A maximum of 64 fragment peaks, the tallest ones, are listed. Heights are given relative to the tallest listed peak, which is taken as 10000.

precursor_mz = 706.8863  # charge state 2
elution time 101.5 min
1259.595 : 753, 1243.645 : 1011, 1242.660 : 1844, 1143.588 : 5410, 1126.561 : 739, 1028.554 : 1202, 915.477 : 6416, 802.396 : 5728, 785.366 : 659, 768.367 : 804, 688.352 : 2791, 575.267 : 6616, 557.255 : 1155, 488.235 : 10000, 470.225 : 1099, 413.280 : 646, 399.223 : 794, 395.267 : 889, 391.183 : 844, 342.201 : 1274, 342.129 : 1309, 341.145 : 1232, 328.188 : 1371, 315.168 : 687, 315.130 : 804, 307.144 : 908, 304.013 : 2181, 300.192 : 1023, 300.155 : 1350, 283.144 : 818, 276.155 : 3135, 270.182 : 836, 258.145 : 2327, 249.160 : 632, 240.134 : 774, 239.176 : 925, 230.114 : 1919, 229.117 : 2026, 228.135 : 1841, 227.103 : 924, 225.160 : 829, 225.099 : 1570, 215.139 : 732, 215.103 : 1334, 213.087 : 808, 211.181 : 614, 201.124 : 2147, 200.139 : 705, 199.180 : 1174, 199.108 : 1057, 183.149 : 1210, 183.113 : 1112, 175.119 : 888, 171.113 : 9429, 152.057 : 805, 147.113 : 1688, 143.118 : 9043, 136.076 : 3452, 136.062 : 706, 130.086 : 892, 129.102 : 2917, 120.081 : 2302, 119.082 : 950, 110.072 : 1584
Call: AVVN(deam)LINLSPDEK
Chance of being right: 99%
Mass error: +1.5 ppm | Observed mass: 1411.758 Da | Residues the ladder does not order: A1-V2
Marked peaks: {"488.235": "y4", "171.113": "b2", "143.118": "a2", "575.267": "y5", "915.477": "y8", "802.396": "y7", "1143.588": "y10", "276.155": "y2", "129.102": "y1-18", "688.352": "y6", "258.145": "y2-18", "201.124": "internal-LS", "229.117": "internal-N(deam)L", "1242.660": "y11", "228.135": "internal-IN", "147.113": "y1", "328.188": "internal-VN(deam)L", "215.103": "internal-VN(deam)", "342.129": "internal-PDE", "342.201": "internal-N(deam)LI", "1028.554": "y9", "557.255": "y5-18", "183.113": "internal-LS-18", "470.225": "y4-18", "130.086": "y1-17", "391.183": "y3", "270.182": "b3", "213.087": "internal-PD", "1126.561": "y10-17", "200.139": "internal-IN-28", "315.168": "internal-NLS", "785.366": "y7-17"}

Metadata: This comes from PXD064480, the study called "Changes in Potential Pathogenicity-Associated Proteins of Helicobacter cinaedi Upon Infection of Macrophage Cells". Derived from Helicobacter cinaedi CCUG 18818 = ATCC BAA-847. Conditions of this sample: strain: ATCC BAA-847. The digesting enzyme was trypsin. MS/MS acquired on Q Exactive HF.